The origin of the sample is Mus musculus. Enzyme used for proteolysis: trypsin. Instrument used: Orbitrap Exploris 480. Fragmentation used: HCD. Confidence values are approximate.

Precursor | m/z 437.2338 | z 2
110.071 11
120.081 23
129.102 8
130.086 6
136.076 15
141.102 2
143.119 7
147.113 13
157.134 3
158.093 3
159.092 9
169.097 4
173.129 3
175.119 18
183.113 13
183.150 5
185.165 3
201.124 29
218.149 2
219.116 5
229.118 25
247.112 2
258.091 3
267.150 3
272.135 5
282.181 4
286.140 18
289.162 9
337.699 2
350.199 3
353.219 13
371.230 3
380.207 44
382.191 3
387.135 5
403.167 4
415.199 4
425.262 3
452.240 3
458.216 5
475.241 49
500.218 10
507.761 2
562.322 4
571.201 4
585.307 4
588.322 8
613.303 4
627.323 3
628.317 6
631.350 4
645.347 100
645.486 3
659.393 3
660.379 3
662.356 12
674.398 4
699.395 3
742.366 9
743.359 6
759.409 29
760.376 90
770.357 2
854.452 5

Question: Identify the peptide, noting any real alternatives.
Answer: LDGLWNR (firm, 99%)

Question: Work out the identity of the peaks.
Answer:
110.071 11 unassigned
120.081 23 unassigned
129.102 8 unassigned
130.086 6 unassigned
136.076 15 unassigned
141.102 2 unassigned
143.119 7 unassigned
147.113 13 unassigned
157.134 3 unassigned
158.093 3 y1-NH3
159.092 9 imm. W
169.097 4 unassigned
173.129 3 unassigned
175.119 18 y1
183.113 13 unassigned
183.150 5 unassigned
185.165 3 unassigned
201.124 29 a2
218.149 2 unassigned
219.116 5 unassigned
229.118 25 b2
247.112 2 unassigned
258.091 3 unassigned
267.150 3 unassigned
272.135 5 y2-NH3
282.181 4 unassigned
286.140 18 b3
289.162 9 y2
337.699 2 unassigned
350.199 3 unassigned
353.219 13 unassigned
371.230 3 unassigned
380.207 44 unassigned
382.191 3 unassigned
387.135 5 unassigned
403.167 4 unassigned
415.199 4 unassigned
425.262 3 unassigned
452.240 3 unassigned
458.216 5 y3-NH3
475.241 49 y3
500.218 10 unassigned
507.761 2 unassigned
562.322 4 unassigned
571.201 4 unassigned
585.307 4 b5
588.322 8 y4
613.303 4 unassigned
627.323 3 unassigned
628.317 6 y5-NH3
631.350 4 unassigned
645.347 100 y5
645.486 3 unassigned
659.393 3 unassigned
660.379 3 unassigned
662.356 12 unassigned
674.398 4 unassigned
699.395 3 unassigned
742.366 9 y6-H2O
743.359 6 unassigned
759.409 29 unassigned
760.376 90 y6
770.357 2 unassigned
854.452 5 unassigned